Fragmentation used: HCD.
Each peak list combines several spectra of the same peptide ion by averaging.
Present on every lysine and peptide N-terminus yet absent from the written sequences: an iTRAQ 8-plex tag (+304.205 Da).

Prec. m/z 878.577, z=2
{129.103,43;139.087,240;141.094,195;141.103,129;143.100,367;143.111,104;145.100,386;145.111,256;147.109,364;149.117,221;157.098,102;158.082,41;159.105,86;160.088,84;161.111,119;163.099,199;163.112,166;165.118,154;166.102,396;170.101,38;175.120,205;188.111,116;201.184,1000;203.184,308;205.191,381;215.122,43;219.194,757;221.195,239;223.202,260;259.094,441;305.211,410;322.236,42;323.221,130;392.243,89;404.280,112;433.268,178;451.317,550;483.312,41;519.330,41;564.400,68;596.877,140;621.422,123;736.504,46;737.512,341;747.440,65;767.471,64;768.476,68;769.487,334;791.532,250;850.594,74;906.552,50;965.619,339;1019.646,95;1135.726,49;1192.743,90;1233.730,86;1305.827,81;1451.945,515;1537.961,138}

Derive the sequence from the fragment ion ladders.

Precursor at m/z 878.577 and 2+, hence neutral mass 1755.139 Da.

Reading the y ions from the C-terminus, with water plus a proton (19.018) as the start:
y1 451.317: +432.299 = K(+304.21)
y2 564.400: +113.083 = L/I
y3 621.422: +57.022 = G
y5 791.532: +170.110 = a gap that may be A + V, or G + L/I (this step gives no order)
y6 906.552: +115.020 = D
y7 1019.646: +113.094 = L/I
What remains between the final y ion and the whole peptide (MH+)? 736.50 = K(+304.21) with the terminal +304.21

The b ladder begins at 1.007 (a proton) and is read from the N-terminus:
b1 737.512: +736.505 = K(+304.21) with the terminal +304.21
b2 850.594: +113.082 = L/I
b3 965.619: +115.025 = D
b5 1135.726: +170.107 = a gap that may be A + V, or G + L/I (this step gives no order)
b6 1192.743: +57.017 = G
b7 1305.827: +113.084 = L/I
MH+ minus water minus the last b ion: 432.31 = K(+304.21)

Result: KLD(170.107 Da)GLK, incomplete where a mass is shown. I and L are not distinguished.

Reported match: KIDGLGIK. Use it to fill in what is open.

Gap 170.107 -> GL (170.106)
The peptide's calculated mass is 1755.139 Da.

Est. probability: 99%
Assignments: 451.317 y(1) | 305.211 tag ion | 737.512 b(1) | 965.619 b(3) | 791.532 y(5) | 596.877 b(6)++ | 621.422 y(3) | 1019.646 y(7) | 1192.743 b(6) | 1305.827 b(7) | 850.594 b(2) | 564.400 y(2) | 906.552 y(6) | 1135.726 b(5)